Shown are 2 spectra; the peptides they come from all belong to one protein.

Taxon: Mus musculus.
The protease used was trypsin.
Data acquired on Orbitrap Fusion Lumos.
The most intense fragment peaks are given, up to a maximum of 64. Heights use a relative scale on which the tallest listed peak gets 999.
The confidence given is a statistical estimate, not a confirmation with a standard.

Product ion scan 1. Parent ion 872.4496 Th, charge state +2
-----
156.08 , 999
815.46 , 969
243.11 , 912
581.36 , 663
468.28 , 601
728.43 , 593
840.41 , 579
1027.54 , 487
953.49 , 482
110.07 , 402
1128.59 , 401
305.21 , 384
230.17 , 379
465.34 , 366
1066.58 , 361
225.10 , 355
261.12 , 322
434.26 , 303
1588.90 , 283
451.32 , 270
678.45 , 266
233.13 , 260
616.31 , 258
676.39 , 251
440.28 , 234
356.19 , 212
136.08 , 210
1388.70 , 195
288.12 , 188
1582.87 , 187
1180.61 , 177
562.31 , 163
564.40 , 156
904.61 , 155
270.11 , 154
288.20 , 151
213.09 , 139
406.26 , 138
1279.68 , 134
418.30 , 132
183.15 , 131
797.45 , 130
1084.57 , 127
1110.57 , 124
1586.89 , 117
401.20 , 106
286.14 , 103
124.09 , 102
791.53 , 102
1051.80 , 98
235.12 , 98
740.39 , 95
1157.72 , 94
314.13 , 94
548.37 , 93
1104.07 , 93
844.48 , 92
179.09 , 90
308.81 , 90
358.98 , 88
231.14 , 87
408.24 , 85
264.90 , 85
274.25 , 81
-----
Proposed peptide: [TMTpro]-YIFSPDTPYISH
Probability: 0.99
Interpreted peaks:
-----
156.08 , 999 <y1>
815.46 , 969 <b4>
243.11 , 912 <y2>
581.36 , 663 <b2>
468.28 , 601 <b1>
728.43 , 593 <b3>
840.41 , 579 <n/a>
1027.54 , 487 <b6>
953.49 , 482 <n/a>
110.07 , 402 <immonium H>
1128.59 , 401 <b7>
305.21 , 384 <tag ion>
230.17 , 379 <n/a>
465.34 , 366 <n/a>
1066.58 , 361 <n/a>
225.10 , 355 <y2-H2O>
261.12 , 322 <internal-PY>
434.26 , 303 <n/a>
1588.90 , 283 <n/a>
451.32 , 270 <n/a>
678.45 , 266 <n/a>
233.13 , 260 <internal-PY-CO>
616.31 , 258 <y5>
676.39 , 251 <n/a>
440.28 , 234 <a1>
356.19 , 212 <y3>
136.08 , 210 <immonium Y>
1388.70 , 195 <b9>
288.12 , 188 <n/a>
1582.87 , 187 <n/a>
1180.61 , 177 <n/a>
562.31 , 163 <n/a>
564.40 , 156 <n/a>
904.61 , 155 <n/a>
270.11 , 154 <n/a>
288.20 , 151 <n/a>
213.09 , 139 <internal-PD>
406.26 , 138 <n/a>
1279.68 , 134 <n/a>
418.30 , 132 <n/a>
183.15 , 131 <n/a>
797.45 , 130 <b4-H2O>
1084.57 , 127 <n/a>
1110.57 , 124 <b7-H2O>
1586.89 , 117 <n/a>
401.20 , 106 <n/a>
286.14 , 103 <n/a>
124.09 , 102 <n/a>
791.53 , 102 <n/a>
1051.80 , 98 <n/a>
235.12 , 98 <n/a>
740.39 , 95 <n/a>
1157.72 , 94 <n/a>
314.13 , 94 <internal-PDT>
548.37 , 93 <n/a>
1104.07 , 93 <n/a>
844.48 , 92 <n/a>
179.09 , 90 <n/a>
308.81 , 90 <n/a>
358.98 , 88 <n/a>
231.14 , 87 <n/a>
408.24 , 85 <n/a>
264.90 , 85 <n/a>
274.25 , 81 <n/a>
-----

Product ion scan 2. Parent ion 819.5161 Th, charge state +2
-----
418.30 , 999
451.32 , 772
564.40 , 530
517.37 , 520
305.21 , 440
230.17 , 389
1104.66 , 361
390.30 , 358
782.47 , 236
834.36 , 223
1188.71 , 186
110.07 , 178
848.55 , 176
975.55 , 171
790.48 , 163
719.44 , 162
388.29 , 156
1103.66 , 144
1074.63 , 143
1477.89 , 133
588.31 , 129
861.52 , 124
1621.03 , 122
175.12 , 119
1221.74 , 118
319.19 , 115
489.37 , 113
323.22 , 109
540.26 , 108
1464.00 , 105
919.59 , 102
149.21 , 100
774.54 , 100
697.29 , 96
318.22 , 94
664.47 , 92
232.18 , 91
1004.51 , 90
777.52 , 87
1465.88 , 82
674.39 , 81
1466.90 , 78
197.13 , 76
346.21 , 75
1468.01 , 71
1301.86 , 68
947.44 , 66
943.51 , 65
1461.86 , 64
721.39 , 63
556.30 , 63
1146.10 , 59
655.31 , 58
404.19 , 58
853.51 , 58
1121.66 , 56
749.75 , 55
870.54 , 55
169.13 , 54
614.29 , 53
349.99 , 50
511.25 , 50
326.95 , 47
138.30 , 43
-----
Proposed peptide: [TMTpro]-LVW[Oxidation]AANVLK[TMTpro]
Probability: 0.90
Interpreted peaks:
-----
418.30 , 999 <b1>
451.32 , 772 <y1>
564.40 , 530 <y2>
517.37 , 520 <b2>
305.21 , 440 <tag ion>
230.17 , 389 <n/a>
1104.66 , 361 <n/a>
390.30 , 358 <a1>
782.47 , 236 <n/a>
834.36 , 223 <n/a>
1188.71 , 186 <n/a>
110.07 , 178 <n/a>
848.55 , 176 <y5>
975.55 , 171 <b6>
790.48 , 163 <b4>
719.44 , 162 <b3>
388.29 , 156 <n/a>
1103.66 , 144 <n/a>
1074.63 , 143 <b7>
1477.89 , 133 <n/a>
588.31 , 129 <n/a>
861.52 , 124 <b5>
1621.03 , 122 <n/a>
175.12 , 119 <n/a>
1221.74 , 118 <n/a>
319.19 , 115 <n/a>
489.37 , 113 <a2>
323.22 , 109 <n/a>
540.26 , 108 <n/a>
1464.00 , 105 <n/a>
919.59 , 102 <y6>
149.21 , 100 <n/a>
774.54 , 100 <n/a>
697.29 , 96 <n/a>
318.22 , 94 <n/a>
664.47 , 92 <n/a>
232.18 , 91 <n/a>
1004.51 , 90 <n/a>
777.52 , 87 <y4>
1465.88 , 82 <n/a>
674.39 , 81 <n/a>
1466.90 , 78 <n/a>
197.13 , 76 <n/a>
346.21 , 75 <n/a>
1468.01 , 71 <n/a>
1301.86 , 68 <n/a>
947.44 , 66 <n/a>
943.51 , 65 <n/a>
1461.86 , 64 <n/a>
721.39 , 63 <n/a>
556.30 , 63 <n/a>
1146.10 , 59 <n/a>
655.31 , 58 <n/a>
404.19 , 58 <n/a>
853.51 , 58 <n/a>
1121.66 , 56 <y7>
749.75 , 55 <n/a>
870.54 , 55 <n/a>
169.13 , 54 <n/a>
614.29 , 53 <n/a>
349.99 , 50 <n/a>
511.25 , 50 <n/a>
326.95 , 47 <n/a>
138.30 , 43 <n/a>
-----

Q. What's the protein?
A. Nebulin (Neb, A0A571BF58).